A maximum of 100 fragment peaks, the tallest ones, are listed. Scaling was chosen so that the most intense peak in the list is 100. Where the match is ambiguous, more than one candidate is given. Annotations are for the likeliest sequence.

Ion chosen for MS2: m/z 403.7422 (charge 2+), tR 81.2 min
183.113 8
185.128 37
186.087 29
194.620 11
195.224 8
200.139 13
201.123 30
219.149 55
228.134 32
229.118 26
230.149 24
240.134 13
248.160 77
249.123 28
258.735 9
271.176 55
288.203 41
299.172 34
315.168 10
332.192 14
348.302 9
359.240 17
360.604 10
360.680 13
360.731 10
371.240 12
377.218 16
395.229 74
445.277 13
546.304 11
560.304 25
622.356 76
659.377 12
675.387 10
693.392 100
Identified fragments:
* 248.160 = y2 +TK
* 395.229 = y3 +F
* 622.356 = y6 +GGI
* 693.392 = y7 +A
* 185.128 = b2 +IA
* 299.172 = b4 +GG
* 230.149 = y2-18
* 377.218 = y3-18
* 675.387 = y7-18
* 271.176 = a4
* 186.087 = int(AGG)
* 228.134 = int(GGI)
* 249.123 = int(FT)
Possible peptides:
1. IAGGIFTK [0.99]
Modified residues: none
Elemental formula: C38H63N9O10
Monoisotopic mass: 805.4698 Da
Share of listed intensity explained: 61%
Protein match: K(+)-insensitive pyrophosphate-energized proton pump (hppA, Q8KDT8)
Order taken from the database: T7-K8

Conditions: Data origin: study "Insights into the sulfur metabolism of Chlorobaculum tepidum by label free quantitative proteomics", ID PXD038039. organism=Chlorobaculum tepidum TLS. Recorded for this sample: material: whole cell lysate; time: 20 hours post incubation. Protein digestion was performed with trypsin. The fragments were produced by HCD.